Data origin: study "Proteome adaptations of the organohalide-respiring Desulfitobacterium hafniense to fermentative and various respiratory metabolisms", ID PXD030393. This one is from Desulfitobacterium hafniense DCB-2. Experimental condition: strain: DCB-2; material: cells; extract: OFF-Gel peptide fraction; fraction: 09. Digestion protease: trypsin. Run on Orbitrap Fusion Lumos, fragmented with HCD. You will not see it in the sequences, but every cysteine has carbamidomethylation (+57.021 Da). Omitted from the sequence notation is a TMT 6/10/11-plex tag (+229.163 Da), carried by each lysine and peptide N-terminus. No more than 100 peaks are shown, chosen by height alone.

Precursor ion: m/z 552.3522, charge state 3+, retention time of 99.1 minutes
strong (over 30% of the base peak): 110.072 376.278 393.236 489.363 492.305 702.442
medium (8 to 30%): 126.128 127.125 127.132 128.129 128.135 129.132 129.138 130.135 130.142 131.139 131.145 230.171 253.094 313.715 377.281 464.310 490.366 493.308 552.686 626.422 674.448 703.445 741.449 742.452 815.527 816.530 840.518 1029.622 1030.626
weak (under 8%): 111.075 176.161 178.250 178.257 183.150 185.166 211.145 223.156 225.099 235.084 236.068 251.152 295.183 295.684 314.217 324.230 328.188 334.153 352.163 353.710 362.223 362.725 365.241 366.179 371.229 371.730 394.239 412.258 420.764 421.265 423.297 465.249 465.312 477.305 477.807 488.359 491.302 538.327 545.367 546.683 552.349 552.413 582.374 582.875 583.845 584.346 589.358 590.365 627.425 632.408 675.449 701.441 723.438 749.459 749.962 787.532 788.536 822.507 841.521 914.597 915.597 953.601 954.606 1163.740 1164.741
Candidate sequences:
* YVPILVDHLK (99%)
Monoisotopic mass: 1654.0224 Da
Error: +7.5 ppm
Explained intensity: 93%
Cleavages seen: 9 of 9
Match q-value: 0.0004
Assignments: 110.072 imm. H, 111.075 imm. H 13C, 126.128 reporter, 127.125 reporter, 127.132 reporter, 128.129 reporter, 128.135 reporter, 129.132 reporter, 129.138 reporter, 130.135 reporter, 130.142 reporter, 131.139 reporter, 131.145 reporter, 183.150 internal PI-CO, 211.145 internal PI, 223.156 internal HL-CO, 225.099 internal DH-CO, 230.171 intact tag, 251.152 internal HL, 253.094 internal DH, 313.715 y3++, 314.217 y3++ 13C, 324.230 internal PIL, 328.188 internal LVD, 352.163 internal VDH, 362.223 y4-H2O++, 362.725 y4-H2O++ 13C, 365.241 a1+, 366.179 internal DHL, 371.229 y4++, 371.730 y4++ 13C, 376.278 y1+, 377.281 y1+ 13C, 393.236 b1+, 394.239 b1+ 13C, 420.764 y5++, 421.265 y5++ 13C, 423.297 internal VPIL, 464.310 a2+, 465.249 internal LVDH, 465.312 a2+ 13C, 477.305 y6++, 477.807 y6++ 13C, 489.363 y2+, 490.366 y2+ 13C, 492.305 b2+, 493.308 b2+ 13C, 538.327 internal PILVD, 552.349 parent+++, 582.374 y8++, 583.845 b8++, 584.346 b8++ 13C, 589.358 b3+, 590.365 b3+ 13C, 626.422 y3+, 627.425 y3+ 13C, 674.448 a4+, 675.449 a4+ 13C, 702.442 b4+, 703.445 b4+ 13C, 723.438 y4-H2O+, 741.449 y4+, 742.452 y4+ 13C, 787.532 a5+, 788.536 a5+ 13C, 815.527 b5+, 816.530 b5+ 13C, 822.507 y5-H2O+, 840.518 y5+, 841.521 y5+ 13C, 914.597 b6+, 915.597 b6+ 13C, 953.601 y6+, 954.606 y6+ 13C, 1029.622 b7+, 1030.626 b7+ 13C, 1163.740 y8+, 1164.741 y8+ 13C